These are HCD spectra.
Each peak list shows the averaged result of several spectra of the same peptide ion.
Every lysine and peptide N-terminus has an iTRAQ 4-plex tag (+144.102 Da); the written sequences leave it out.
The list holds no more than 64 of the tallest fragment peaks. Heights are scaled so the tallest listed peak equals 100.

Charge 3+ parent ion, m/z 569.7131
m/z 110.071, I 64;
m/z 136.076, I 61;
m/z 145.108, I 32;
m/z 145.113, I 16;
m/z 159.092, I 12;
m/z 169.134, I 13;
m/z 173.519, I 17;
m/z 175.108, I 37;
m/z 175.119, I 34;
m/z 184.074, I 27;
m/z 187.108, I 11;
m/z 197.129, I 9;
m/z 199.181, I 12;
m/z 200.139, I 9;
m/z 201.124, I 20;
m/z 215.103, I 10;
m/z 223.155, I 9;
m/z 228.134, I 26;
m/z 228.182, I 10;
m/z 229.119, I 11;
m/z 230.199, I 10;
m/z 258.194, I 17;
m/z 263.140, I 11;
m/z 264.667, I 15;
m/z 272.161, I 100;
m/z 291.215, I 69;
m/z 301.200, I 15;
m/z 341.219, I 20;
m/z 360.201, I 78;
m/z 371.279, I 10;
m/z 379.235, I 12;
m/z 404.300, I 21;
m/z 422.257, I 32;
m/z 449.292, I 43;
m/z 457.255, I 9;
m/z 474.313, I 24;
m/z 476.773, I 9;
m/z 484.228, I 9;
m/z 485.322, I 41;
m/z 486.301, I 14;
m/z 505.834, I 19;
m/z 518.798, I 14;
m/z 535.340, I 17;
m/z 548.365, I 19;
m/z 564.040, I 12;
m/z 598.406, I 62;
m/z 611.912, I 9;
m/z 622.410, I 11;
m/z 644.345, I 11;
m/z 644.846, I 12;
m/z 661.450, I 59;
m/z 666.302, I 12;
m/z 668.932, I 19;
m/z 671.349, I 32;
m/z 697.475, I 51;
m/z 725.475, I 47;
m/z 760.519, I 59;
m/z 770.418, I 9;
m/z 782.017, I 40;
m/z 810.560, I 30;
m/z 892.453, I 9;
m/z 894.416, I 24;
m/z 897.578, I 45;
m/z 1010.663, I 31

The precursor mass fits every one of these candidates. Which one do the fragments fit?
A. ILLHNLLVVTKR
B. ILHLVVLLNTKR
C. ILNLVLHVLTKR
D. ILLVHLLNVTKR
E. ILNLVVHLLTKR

It is C, ILNLVLHVLTKR. The number of matched b and y ions is 6 for A, 6 for B, 18 for C, 6 for D and 13 for E.

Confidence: 0.99
Assignments: 110.07 is H immonium, 145.11 is whole tag, 175.12 is y1, 200.14 is internal LN-CO, 228.13 is internal LN, 230.20 is a1, 258.19 is b1, 341.22 is internal LNL, 371.28 is b2, 449.29 is y6²⁺, 474.31 is b7²⁺, 485.32 is b3, 505.83 is y7²⁺, 548.37 is y3, 564.04 is parent-NH3³⁺, 598.41 is b4, 611.91 is y9²⁺, 661.45 is y4, 668.93 is y10²⁺, 697.48 is b5, 725.48 is y11²⁺, 760.52 is y5, 810.56 is b6, 897.58 is y6, 1010.66 is y7